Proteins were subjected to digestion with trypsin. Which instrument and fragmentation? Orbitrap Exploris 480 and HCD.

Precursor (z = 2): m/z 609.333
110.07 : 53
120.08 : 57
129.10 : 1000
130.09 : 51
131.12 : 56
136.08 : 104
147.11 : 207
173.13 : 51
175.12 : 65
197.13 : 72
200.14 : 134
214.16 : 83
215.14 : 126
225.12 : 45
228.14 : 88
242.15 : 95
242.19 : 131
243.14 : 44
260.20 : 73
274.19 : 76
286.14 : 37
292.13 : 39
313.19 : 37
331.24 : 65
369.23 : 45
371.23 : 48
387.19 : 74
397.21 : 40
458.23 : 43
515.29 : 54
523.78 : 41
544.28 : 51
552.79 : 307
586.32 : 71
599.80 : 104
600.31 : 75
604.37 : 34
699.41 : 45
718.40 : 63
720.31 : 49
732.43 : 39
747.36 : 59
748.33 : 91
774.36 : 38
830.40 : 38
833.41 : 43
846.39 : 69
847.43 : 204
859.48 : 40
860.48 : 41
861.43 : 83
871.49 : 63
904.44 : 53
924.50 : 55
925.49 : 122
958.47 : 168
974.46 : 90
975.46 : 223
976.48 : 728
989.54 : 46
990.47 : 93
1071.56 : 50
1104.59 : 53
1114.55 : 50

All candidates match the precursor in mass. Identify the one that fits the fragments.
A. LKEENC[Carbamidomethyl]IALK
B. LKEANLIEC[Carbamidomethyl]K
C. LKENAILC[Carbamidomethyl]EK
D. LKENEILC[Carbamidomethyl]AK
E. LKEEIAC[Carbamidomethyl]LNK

A. Matched ions (b and y): 13 for A, 8 for B, 8 for C, 8 for D and 9 for E.

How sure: firm, 99%
Ion assignments:
y1 147.11
y2 260.20
y3 331.24
y6 718.40
y7 847.43
y8 976.48
y9 1104.59
y9 2+ 552.79
b2 242.19
b3 371.23
b6 774.36
b8 958.47
b9 1071.56
y1-H2O 129.10
y1-NH3 130.09
y7-NH3 830.40
y9-NH3 2+ 544.28